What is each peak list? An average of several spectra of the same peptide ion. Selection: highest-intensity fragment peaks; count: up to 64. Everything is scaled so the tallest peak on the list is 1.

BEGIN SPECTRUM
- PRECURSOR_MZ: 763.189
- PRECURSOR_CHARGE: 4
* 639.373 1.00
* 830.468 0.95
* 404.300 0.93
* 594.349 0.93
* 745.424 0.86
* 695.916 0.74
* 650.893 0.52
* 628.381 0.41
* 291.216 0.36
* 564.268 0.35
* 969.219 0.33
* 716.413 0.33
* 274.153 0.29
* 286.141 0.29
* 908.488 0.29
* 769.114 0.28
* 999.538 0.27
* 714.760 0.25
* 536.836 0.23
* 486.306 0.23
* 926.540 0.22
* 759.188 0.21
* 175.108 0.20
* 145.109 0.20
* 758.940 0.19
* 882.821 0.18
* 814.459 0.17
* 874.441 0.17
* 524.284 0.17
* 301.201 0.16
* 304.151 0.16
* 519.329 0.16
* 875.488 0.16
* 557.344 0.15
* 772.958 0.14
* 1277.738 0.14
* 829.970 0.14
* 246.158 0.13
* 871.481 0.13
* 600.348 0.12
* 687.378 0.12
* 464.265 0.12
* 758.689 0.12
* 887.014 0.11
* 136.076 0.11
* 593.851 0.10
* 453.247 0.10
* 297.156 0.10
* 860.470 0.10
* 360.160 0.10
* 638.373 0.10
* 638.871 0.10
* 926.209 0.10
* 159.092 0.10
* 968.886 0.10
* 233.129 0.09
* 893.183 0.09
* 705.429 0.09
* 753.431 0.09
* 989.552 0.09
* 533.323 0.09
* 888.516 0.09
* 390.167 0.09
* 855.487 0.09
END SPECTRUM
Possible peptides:
#1 [iTRAQ4plex]-EVLNSIK[iTRAQ4plex]DIMLDIPK[iTRAQ4plex]YPEDLK[iTRAQ4plex] - 0.99
Cleavages seen: 17 of 20; Stretches of unproven order: I6-K7, P14-K15, P17-E18
Ions assigned: 291.216 = y1, 404.300 = y2, 519.329 = y3, 745.424 = y5, 908.488 = y6, 1277.738 = y8, 639.373 = y8^2, 695.916 = y9^2, 753.431 = y10^2, 875.488 = y12^2, 989.552 = y14^2, 855.487 = y18^3, 893.183 = y19^3, 926.209 = y20^3, 274.153 = b1, 486.306 = b3, 600.348 = b4, 687.378 = b5, 536.836 = b7^2, 594.349 = b8^2, 650.893 = b9^2, 716.413 = b10^2, 772.958 = b11^2, 830.468 = b12^2, 887.014 = b13^2, 714.760 = b15^3, 769.114 = b16^3, 882.821 = b19^3, 926.540 = b14-H2O^2, 246.158 = a1, 758.689 = precursor-H2O^4, 758.940 = precursor-NH3^4, 360.160 = internal-DIM, 390.167 = internal-YPE, 533.323 = internal-PK[iTRAQ4plex]Y, 874.441 = internal-PK[iTRAQ4plex]YPED, 136.076 = imm(Y), 145.109 = cleaved tag, 759.188 = precursor-NH3^4 13C

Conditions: The sample material stems from Plasmodium falciparum. Fragmentation mode: HCD.